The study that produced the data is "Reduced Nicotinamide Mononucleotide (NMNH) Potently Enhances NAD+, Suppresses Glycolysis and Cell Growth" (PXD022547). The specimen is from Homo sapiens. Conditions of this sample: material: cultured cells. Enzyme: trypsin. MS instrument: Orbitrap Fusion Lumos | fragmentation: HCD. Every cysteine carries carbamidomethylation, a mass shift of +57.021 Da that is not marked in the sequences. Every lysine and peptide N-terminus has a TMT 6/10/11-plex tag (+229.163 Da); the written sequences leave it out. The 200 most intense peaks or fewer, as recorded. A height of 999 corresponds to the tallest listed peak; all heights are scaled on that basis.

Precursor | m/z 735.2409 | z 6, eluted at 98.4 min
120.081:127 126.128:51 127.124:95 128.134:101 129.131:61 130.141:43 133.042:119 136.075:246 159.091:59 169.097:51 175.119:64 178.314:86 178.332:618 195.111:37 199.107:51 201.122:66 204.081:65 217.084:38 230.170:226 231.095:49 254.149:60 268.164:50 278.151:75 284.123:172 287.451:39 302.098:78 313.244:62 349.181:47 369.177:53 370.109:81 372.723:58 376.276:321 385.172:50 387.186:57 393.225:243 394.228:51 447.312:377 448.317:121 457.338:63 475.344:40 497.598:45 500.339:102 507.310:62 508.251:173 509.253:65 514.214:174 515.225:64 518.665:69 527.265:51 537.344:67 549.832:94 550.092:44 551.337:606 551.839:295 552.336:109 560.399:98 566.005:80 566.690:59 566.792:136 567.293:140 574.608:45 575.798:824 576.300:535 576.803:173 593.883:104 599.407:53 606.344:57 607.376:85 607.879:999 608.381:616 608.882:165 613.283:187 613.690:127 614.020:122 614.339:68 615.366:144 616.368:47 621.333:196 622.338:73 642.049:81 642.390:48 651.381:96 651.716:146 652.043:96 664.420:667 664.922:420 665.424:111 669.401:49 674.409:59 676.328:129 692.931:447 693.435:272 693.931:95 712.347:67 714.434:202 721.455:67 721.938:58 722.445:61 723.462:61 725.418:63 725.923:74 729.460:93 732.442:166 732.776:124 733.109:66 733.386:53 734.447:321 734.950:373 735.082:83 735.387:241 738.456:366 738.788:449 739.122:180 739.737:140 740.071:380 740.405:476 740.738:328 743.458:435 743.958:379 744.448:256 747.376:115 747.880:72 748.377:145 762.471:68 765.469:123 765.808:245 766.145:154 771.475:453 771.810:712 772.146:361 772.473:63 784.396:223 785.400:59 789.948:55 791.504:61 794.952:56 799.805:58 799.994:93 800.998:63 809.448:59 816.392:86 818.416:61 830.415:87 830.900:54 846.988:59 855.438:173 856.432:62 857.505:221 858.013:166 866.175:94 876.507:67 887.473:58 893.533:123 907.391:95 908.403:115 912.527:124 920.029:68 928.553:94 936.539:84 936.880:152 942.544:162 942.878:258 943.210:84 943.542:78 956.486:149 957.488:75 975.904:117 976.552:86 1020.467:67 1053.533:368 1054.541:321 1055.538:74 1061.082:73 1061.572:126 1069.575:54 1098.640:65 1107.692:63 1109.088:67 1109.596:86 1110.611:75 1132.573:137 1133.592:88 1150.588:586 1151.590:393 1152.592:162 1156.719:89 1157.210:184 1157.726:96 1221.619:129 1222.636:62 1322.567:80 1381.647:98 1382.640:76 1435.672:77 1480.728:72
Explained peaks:
175.119 → y1+ +R
393.225 → y3+ +FA
508.251 → y4+ +D
621.333 → y5+ +I
784.396 → y6+ +Y
855.438 → y7+ +A
956.486 → y8+ +T
1053.533 → y9+ +P
527.265 → y9++
1150.588 → y10+ +P
575.798 → y10++
1221.619 → y11+ +A
1381.647 → y12+ +C
1480.728 → y13+ +V
551.337 → b6++
607.879 → b7++ +L
664.420 → b8++ +I
692.931 → b9++ +G
743.458 → b10++ +T
799.994 → b11++ +L
857.505 → b12++ +N[Deamidated]
928.553 → b14++ +AA
738.456 → b15+++ +K
1156.719 → b16++ +V
771.475 → b16+++
942.544 → b21+++
1132.573 → y10-H2O+
566.792 → y10-H2O++
567.293 → y10-NH3++
920.029 → b14-NH3++
169.097 → internal PA
195.111 → internal PP
199.107 → internal PT
201.122 → internal SL
217.084 → internal DT
231.095 → internal TE
268.164 → internal VPA
284.123 → internal PAD
385.172 → internal PADT
387.186 → internal SLGE
500.339 → internal AAK
514.214 → internal PADTE
599.407 → internal AAKV
613.283 → internal PADTEV
615.366 → internal N[Deamidated]AAK
120.081 → imm F
133.042 → imm C(cam)
136.075 → imm Y
230.170 → tag ion
126.128 → reporter
127.124 → reporter
128.134 → reporter
129.131 → reporter
130.141 → reporter
394.228 → y3+ isotope
509.253 → y4+ isotope
551.839 → b6++ isotope
552.336 → b6++ 2nd isotope
576.300 → y10++ isotope
576.803 → y10++ 2nd isotope
608.381 → b7++ isotope
608.882 → b7++ 2nd isotope
616.368 → internal N[Deamidated]AAK isotope
622.338 → y5+ isotope
664.922 → b8++ isotope
665.424 → b8++ 2nd isotope
693.435 → b9++ isotope
693.931 → b9++ 2nd isotope
738.788 → b15+++ isotope
739.122 → b15+++ 2nd isotope
743.958 → b10++ isotope
771.810 → b16+++ isotope
772.146 → b16+++ 2nd isotope
785.400 → y6+ isotope
858.013 → b12++ isotope
942.878 → b21+++ isotope
943.210 → b21+++ 2nd isotope
943.542 → b21+++ 3rd isotope
957.488 → y8+ isotope
1054.541 → y9+ isotope
1055.538 → y9+ 2nd isotope
1151.590 → y10+ isotope
1152.592 → y10+ 2nd isotope
1382.640 → y12+ isotope
Putative IDs:
#1 KQSLGELIGTLN[Deamidated]AAKVPADTEVVCAPPTAYIDFAR with an M+2 precursor (very likely)
Modifications: deamidation on N12; Explained intensity: 59%; Bonds covered: 23 of 34; Taxon: Homo sapiens